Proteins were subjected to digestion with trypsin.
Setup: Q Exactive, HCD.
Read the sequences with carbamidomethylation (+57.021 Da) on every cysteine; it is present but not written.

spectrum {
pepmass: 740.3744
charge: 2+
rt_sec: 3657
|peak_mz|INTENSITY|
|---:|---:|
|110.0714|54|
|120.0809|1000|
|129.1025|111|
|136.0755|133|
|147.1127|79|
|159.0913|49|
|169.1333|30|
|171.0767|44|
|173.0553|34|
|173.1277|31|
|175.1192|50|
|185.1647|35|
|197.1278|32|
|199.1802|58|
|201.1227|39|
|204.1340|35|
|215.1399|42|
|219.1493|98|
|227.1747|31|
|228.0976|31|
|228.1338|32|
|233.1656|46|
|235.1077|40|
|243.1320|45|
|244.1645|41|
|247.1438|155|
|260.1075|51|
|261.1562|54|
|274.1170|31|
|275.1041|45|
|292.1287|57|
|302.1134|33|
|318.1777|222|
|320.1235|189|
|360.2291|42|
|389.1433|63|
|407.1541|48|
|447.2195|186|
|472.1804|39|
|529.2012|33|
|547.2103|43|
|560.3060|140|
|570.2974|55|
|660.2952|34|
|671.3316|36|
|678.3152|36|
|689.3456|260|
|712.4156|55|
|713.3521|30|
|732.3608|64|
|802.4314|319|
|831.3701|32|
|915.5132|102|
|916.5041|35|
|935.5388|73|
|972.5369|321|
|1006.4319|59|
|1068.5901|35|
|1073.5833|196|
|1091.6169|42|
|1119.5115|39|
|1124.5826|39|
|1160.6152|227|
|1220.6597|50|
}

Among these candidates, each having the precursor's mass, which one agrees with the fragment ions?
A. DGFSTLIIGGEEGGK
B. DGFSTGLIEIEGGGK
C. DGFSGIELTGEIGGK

Option B: DGFSTGLIEIEGGGK. The counts of b and y ions that match are 9 for A, 16 for B and 9 for C.

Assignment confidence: 90%
Fragment annotation:
- 120.0809: imm(F)
- 129.1025: y1-H2O+
- 147.1127: y1+
- 173.0553: b2+
- 199.1802: internal LI-CO
- 204.1340: y2+
- 215.1399: internal IE-CO
- 227.1747: internal LI
- 235.1077: internal FS
- 243.1320: internal IE
- 261.1562: y3+
- 292.1287: a3+
- 302.1134: b3-H2O+
- 318.1777: y4+
- 320.1235: b3+
- 389.1433: b4-H2O+
- 407.1541: b4+
- 447.2195: y5+
- 547.2103: b6-H2O+
- 560.3060: y6+
- 660.2952: b7-H2O+
- 671.3316: y7-H2O+
- 678.3152: b7+
- 689.3456: y7+
- 802.4314: y8+
- 915.5132: y9+
- 972.5369: y10+
- 1073.5833: y11+
- 1160.6152: y12+